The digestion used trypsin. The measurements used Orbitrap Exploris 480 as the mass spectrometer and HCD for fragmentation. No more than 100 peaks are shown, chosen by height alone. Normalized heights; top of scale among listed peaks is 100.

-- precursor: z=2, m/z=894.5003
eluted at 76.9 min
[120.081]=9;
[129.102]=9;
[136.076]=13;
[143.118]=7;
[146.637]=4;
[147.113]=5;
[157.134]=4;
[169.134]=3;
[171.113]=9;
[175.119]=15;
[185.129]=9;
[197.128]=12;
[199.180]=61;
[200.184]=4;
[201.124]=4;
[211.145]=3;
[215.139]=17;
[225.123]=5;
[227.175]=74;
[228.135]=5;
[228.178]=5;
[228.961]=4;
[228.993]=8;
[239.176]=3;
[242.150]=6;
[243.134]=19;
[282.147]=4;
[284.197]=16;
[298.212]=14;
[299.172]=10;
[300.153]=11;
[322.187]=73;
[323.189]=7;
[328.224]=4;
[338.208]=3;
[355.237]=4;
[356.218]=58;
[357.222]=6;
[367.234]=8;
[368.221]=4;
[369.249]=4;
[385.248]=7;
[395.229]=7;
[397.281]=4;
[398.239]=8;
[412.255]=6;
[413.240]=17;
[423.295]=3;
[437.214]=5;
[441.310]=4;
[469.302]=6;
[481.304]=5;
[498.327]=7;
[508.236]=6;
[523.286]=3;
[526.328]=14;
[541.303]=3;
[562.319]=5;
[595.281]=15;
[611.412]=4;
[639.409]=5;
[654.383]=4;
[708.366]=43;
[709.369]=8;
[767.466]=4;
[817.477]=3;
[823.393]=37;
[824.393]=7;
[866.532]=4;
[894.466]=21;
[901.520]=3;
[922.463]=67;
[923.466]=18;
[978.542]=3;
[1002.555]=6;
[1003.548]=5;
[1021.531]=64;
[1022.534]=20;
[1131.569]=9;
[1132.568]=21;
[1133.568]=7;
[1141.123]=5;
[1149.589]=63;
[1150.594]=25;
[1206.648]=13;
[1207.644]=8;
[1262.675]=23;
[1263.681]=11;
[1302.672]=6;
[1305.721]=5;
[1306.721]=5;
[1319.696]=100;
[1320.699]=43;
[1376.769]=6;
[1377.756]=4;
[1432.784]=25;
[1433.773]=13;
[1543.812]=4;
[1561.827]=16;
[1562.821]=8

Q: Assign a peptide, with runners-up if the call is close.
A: LLEIGLQVVDLSADFR (confidence 0.99)

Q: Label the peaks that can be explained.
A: 1319.696 -> y12, 227.175 -> b2, 322.187 -> y2, 922.463 -> y8, 1021.531 -> y9, 1149.589 -> y10, 199.180 -> a2, 356.218 -> b3, 708.366 -> y6, 1320.699 -> y12 isotope, 823.393 -> y7, 1432.784 -> y13, 1150.594 -> y10 isotope, 1262.675 -> y11, 1132.568 -> y10-17, 1022.534 -> y9 isotope, 243.134 -> internal-LE, 923.466 -> y8 isotope, 413.240 -> internal-LEIG, 215.139 -> internal-LE-28, 1561.827 -> y14, 284.197 -> internal-IGL, 595.281 -> y5, 175.119 -> y1, 526.328 -> b5, 1263.681 -> y11 isotope, 300.153 -> internal-EIG, 299.172 -> internal-GLQ, 1131.569 -> y10-18, 171.113 -> internal-IG, 120.081 -> imm F, 709.369 -> y6 isotope, 1562.821 -> y14 isotope, 398.239 -> internal-GLQV, 824.393 -> y7 isotope, 1133.568 -> y10-17 isotope, 498.327 -> a5, 323.189 -> y2 isotope, 143.118 -> internal-IG-28, 412.255 -> internal-IGLQ, 469.302 -> b4, 357.222 -> b3 isotope, 1302.672 -> y12-17, 242.150 -> internal-LQ, 225.123 -> internal-LE-18, 437.214 -> y3, 228.135 -> internal-QV, 228.178 -> b2 isotope, 639.409 -> b6, 1543.812 -> y14-18, 328.224 -> a3, 282.147 -> internal-EIG-18, 611.412 -> a6, 866.532 -> b8, 201.124 -> internal-LS, 200.184 -> a2 isotope, 441.310 -> a4, 767.466 -> b7, 338.208 -> b3-18

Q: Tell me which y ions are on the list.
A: y1, y2, y3, y5, y6, y7, y8, y9, y10, y11, y12, y13 and y14.

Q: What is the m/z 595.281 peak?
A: For m/z 595.281, the assignment is y5: the last 5 residues (SADFR), charge 1+.